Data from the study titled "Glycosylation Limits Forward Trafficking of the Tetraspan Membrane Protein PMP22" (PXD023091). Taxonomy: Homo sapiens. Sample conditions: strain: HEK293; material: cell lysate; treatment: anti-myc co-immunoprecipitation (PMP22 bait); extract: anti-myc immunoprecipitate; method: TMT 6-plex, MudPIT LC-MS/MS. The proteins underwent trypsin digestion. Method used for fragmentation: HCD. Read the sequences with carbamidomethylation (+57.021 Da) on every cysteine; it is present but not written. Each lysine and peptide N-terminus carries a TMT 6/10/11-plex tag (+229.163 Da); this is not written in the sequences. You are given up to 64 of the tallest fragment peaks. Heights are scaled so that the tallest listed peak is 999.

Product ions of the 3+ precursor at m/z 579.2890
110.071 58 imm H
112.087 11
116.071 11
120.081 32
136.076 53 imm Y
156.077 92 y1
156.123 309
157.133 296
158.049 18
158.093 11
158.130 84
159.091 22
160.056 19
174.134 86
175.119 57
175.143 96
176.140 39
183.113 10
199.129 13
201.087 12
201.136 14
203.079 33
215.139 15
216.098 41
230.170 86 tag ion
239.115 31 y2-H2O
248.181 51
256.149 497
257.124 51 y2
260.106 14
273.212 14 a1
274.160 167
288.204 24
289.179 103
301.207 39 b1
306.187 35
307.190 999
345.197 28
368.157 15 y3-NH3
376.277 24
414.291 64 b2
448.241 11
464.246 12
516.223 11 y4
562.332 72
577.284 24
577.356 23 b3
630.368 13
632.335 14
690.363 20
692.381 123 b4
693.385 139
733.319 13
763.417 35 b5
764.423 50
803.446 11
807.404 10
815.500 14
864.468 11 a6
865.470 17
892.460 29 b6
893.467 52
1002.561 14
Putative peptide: ALYDAELSQMQTH, 90%
Modified residues: only the fixed ones; Matched intensity: 17%; Backbone bonds with an ion: 9 of 12; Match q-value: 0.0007; Precursor neutral mass: 1734.845 Da; Stretches of unproven order: L7-Q9, M10-Q11